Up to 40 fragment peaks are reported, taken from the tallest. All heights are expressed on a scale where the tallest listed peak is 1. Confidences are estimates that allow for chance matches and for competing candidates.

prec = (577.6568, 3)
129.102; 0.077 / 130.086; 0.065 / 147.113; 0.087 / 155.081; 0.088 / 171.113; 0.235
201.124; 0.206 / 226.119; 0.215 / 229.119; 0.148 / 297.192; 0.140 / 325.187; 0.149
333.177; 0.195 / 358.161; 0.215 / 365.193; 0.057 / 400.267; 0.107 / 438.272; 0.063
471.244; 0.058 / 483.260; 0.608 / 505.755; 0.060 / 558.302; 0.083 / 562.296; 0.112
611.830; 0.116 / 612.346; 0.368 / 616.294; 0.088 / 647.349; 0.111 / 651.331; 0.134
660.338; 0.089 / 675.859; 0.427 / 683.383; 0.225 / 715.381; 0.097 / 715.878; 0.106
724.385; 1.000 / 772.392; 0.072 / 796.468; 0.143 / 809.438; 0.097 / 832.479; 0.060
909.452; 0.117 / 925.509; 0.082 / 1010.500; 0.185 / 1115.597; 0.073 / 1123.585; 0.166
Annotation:
147.113 y1 +K
333.177 y3 +GE
616.294 y6 +PAD
772.392 y7 +R
909.452 y8 +H
1010.500 y9 +T
505.755 y9 2+
1123.585 y10 +L
562.296 y10 2+
611.830 y11 2+ +V
647.349 y12 2+ +A
675.859 y13 2+ +G
724.385 y14 2+ +P
483.260 y14 3+
809.438 y16 2+ +GL
171.113 b2 +IG
438.272 b5 +LPG
129.102 y1-H2O
130.086 y1-NH3
715.381 y14-H2O 2+
715.878 y14-NH3 2+
155.081 internal PG
226.119 internal PGA
325.187 internal GLPG
Potential peptides: {"IGLPGAVLTHRPADGEK": "confident"}
Modified residues: none
Calculated mass: 1729.9475 Da
Explained intensity: 67%
Bonds covered: 13 of 16
Precursor neutral mass: 1729.949 Da
Residues whose order the peaks leave open: P12-D14, G15-E16

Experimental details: Proteolysis was carried out with trypsin. Instrument used: Orbitrap Exploris 480. Fragmentation used: HCD.